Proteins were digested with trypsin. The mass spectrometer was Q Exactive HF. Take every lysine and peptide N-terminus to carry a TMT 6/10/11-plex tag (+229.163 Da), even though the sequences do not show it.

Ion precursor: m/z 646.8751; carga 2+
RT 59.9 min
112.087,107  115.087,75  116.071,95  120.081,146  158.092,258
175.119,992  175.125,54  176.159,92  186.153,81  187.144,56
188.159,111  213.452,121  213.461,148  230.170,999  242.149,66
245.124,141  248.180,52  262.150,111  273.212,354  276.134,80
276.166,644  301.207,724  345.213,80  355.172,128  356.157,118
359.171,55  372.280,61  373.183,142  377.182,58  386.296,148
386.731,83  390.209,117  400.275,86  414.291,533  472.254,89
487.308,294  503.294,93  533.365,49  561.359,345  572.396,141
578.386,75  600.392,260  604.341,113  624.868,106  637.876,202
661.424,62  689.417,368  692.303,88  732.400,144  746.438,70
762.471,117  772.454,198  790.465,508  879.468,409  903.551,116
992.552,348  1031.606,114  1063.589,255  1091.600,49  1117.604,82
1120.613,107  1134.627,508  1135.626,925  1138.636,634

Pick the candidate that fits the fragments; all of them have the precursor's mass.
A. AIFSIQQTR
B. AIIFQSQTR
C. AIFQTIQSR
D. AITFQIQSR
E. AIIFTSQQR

Option C. In terms of matched b and y ions, the counts are 8 for A, 6 for B, 15 for C, 11 for D and 5 for E.

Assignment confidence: 99%
Fragment ions: 230.17 tag ion, 175.12 y1, 301.21 b1, 414.29 b2, 790.47 b5, 879.47 y7, 689.42 b4, 273.21 a1, 992.55 y8, 561.36 b3, 158.09 y1-NH3, 637.88 parent-H2O++, 772.45 b5-H2O, 386.30 a2, 120.08 immonium F, 732.40 y6, 373.18 y3-NH3, 245.12 y2-NH3, 390.21 y3, 762.47 a5, 903.55 b6, 1031.61 b7, 604.34 y5, 262.15 y2, 112.09 immonium R-NH3, 503.29 y4, 276.13 internal FQ, 242.15 internal IQ, 661.42 a4, 377.18 internal FQT, 359.17 internal FQT-H2O, 533.37 a3